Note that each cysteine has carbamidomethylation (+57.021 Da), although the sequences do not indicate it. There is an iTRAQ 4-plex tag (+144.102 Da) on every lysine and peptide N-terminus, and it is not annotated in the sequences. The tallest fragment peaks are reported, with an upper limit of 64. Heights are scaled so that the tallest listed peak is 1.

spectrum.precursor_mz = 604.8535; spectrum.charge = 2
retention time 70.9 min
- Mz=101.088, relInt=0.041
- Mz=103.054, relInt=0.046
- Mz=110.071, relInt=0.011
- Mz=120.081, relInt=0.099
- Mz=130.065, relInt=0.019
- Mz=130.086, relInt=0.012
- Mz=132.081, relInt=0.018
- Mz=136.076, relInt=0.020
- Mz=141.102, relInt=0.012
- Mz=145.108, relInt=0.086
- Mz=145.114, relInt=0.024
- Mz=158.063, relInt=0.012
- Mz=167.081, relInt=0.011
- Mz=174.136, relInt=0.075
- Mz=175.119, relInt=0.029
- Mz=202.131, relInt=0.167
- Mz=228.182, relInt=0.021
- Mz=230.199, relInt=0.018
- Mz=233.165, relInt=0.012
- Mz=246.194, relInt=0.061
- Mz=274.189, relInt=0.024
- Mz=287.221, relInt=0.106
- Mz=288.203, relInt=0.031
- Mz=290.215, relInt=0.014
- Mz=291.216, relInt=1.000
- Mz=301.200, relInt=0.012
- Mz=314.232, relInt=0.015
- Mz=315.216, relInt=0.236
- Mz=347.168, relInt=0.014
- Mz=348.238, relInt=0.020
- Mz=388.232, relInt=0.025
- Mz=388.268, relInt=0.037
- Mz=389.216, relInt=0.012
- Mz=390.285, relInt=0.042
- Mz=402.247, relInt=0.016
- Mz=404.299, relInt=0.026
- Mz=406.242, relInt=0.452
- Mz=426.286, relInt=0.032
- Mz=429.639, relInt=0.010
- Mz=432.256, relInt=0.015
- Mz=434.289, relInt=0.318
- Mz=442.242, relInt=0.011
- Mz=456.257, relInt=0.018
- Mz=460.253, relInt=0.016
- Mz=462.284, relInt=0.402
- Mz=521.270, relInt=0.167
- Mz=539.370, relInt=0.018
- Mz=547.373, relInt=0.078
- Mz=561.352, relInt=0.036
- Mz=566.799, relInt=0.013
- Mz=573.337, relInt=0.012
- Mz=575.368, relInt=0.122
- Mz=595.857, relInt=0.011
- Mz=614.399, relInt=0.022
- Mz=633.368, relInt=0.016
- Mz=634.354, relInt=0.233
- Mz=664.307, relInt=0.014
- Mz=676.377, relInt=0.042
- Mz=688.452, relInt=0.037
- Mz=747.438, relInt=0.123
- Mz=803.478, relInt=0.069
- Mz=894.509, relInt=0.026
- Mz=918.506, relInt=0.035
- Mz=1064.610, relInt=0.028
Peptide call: GLFIIDDK - 0.90
Modified residues: only the fixed ones; Elemental formula: C51[13C]6H93N11[15N]2O15; Calculated monoisotopic mass: 1207.7056 Da; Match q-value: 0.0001; Measured neutral mass: 1207.692 Da; Order not fixed by the main ion series: none
Fragment matches:
- Mz=101.088, relInt=0.041, ion=?
- Mz=103.054, relInt=0.046, ion=?
- Mz=110.071, relInt=0.011, ion=?
- Mz=120.081, relInt=0.099, ion=immonium F
- Mz=130.065, relInt=0.019, ion=?
- Mz=130.086, relInt=0.012, ion=?
- Mz=132.081, relInt=0.018, ion=?
- Mz=136.076, relInt=0.020, ion=?
- Mz=141.102, relInt=0.012, ion=?
- Mz=145.108, relInt=0.086, ion=whole tag
- Mz=145.114, relInt=0.024, ion=?
- Mz=158.063, relInt=0.012, ion=?
- Mz=167.081, relInt=0.011, ion=?
- Mz=174.136, relInt=0.075, ion=a1
- Mz=175.119, relInt=0.029, ion=?
- Mz=202.131, relInt=0.167, ion=b1
- Mz=228.182, relInt=0.021, ion=?
- Mz=230.199, relInt=0.018, ion=?
- Mz=233.165, relInt=0.012, ion=?
- Mz=246.194, relInt=0.061, ion=?
- Mz=274.189, relInt=0.024, ion=y1-NH3
- Mz=287.221, relInt=0.106, ion=a2
- Mz=288.203, relInt=0.031, ion=?
- Mz=290.215, relInt=0.014, ion=?
- Mz=291.216, relInt=1.000, ion=y1
- Mz=301.200, relInt=0.012, ion=?
- Mz=314.232, relInt=0.015, ion=?
- Mz=315.216, relInt=0.236, ion=b2
- Mz=347.168, relInt=0.014, ion=?
- Mz=348.238, relInt=0.020, ion=?
- Mz=388.232, relInt=0.025, ion=y2-H2O
- Mz=388.268, relInt=0.037, ion=?
- Mz=389.216, relInt=0.012, ion=y2-NH3
- Mz=390.285, relInt=0.042, ion=?
- Mz=402.247, relInt=0.016, ion=?
- Mz=404.299, relInt=0.026, ion=?
- Mz=406.242, relInt=0.452, ion=y2
- Mz=426.286, relInt=0.032, ion=?
- Mz=429.639, relInt=0.010, ion=?
- Mz=432.256, relInt=0.015, ion=?
- Mz=434.289, relInt=0.318, ion=a3
- Mz=442.242, relInt=0.011, ion=?
- Mz=456.257, relInt=0.018, ion=?
- Mz=460.253, relInt=0.016, ion=?
- Mz=462.284, relInt=0.402, ion=b3
- Mz=521.270, relInt=0.167, ion=y3
- Mz=539.370, relInt=0.018, ion=?
- Mz=547.373, relInt=0.078, ion=a4
- Mz=561.352, relInt=0.036, ion=?
- Mz=566.799, relInt=0.013, ion=?
- Mz=573.337, relInt=0.012, ion=?
- Mz=575.368, relInt=0.122, ion=b4
- Mz=595.857, relInt=0.011, ion=parent-H2O 2+
- Mz=614.399, relInt=0.022, ion=?
- Mz=633.368, relInt=0.016, ion=?
- Mz=634.354, relInt=0.233, ion=y4
- Mz=664.307, relInt=0.014, ion=?
- Mz=676.377, relInt=0.042, ion=?
- Mz=688.452, relInt=0.037, ion=b5
- Mz=747.438, relInt=0.123, ion=y5
- Mz=803.478, relInt=0.069, ion=b6
- Mz=894.509, relInt=0.026, ion=y6
- Mz=918.506, relInt=0.035, ion=b7
- Mz=1064.610, relInt=0.028, ion=?

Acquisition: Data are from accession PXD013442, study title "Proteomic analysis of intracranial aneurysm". Organism: Homo sapiens. Conditions of this sample: material: brain vessel tissue; groups in itraq mix: control and three intracranial aneurysm subgroups (pooled). Digest: trypsin. Instrument and fragmentation method: LTQ Orbitrap, HCD.